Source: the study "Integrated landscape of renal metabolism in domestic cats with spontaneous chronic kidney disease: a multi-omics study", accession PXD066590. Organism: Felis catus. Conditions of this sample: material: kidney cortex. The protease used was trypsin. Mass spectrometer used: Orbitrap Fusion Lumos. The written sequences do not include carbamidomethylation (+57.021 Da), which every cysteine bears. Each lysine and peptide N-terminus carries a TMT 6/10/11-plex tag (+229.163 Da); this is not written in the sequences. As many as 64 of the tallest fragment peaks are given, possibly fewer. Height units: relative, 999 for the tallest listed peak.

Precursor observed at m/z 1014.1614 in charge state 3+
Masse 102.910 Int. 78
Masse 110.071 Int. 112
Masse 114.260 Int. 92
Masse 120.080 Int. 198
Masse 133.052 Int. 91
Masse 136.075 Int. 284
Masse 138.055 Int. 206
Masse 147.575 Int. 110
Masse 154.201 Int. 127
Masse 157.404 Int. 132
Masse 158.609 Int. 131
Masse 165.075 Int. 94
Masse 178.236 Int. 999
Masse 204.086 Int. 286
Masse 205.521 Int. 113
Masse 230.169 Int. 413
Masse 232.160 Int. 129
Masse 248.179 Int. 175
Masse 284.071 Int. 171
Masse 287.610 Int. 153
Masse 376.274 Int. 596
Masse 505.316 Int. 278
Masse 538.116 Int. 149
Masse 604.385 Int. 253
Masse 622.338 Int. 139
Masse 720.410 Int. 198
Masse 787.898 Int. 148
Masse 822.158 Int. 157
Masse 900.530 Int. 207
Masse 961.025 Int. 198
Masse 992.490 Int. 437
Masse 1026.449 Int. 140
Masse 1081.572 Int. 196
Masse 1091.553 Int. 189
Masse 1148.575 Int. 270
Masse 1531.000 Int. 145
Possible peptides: {"IMQSSSEVGYDAM[+15.9949]LGDFVNM[+15.9949]VEK": 0.90}
Mods: oxidation on M13 and oxidation on M20 | Formula: C125[13C]8H212N28[15N]2O44S3 | Error: -0.7 ppm | Share of listed intensity explained: 40% | Bond coverage: 6 of 22 | Protein's organism: Felis catus
Marked peaks:
y1+	376.274
b7+	992.490
tag ion	230.169
imm Y	136.075
y2+	505.316
b9+	1148.575
y3+	604.385
y6-CH4SO+	900.530
imm F	120.080
b8+	1091.553